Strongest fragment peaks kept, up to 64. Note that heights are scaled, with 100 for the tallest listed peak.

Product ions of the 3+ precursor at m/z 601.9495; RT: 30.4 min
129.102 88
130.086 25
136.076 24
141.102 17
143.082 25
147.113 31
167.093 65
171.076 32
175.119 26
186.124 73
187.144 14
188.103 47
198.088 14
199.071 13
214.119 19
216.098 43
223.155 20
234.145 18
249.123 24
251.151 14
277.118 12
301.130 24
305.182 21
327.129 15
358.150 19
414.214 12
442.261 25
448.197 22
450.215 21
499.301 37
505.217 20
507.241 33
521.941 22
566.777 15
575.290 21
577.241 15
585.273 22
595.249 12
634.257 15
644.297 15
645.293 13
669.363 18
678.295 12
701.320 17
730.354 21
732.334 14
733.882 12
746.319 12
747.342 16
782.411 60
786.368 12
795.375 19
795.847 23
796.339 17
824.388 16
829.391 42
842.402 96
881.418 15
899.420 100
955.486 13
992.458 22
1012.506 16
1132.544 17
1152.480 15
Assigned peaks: {"129.102": "y1-18", "130.086": "y1-17", "136.076": "Y immonium", "147.113": "y1", "188.103": "a2", "198.088": "b2-18", "199.071": "b2-17", "216.098": "b2", "234.145": "y2", "305.182": "y3", "327.129": "b3-18", "414.214": "int YHI", "448.197": "int FYH", "450.215": "y8^2", "507.241": "y5", "566.777": "y10-17^2", "575.290": "y10^2", "577.241": "int EFYH", "595.249": "int PTH(cam)SD", "701.320": "y6", "730.354": "y12^2", "881.418": "y8-18", "899.420": "y8", "1012.506": "y9", "1132.544": "y10-17"}
Proposed peptide: NTEFYHIPTH(cam)SDASK, 65%; NTEFYH(cam)IPTHSDASK, 10%

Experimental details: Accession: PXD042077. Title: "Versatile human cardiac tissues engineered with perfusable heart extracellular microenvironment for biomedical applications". The sample originates from Sus scrofa domesticus. The peptides result from digestion with trypsin. Fragmentation was carried out by HCD, with Q Exactive HF as the instrument.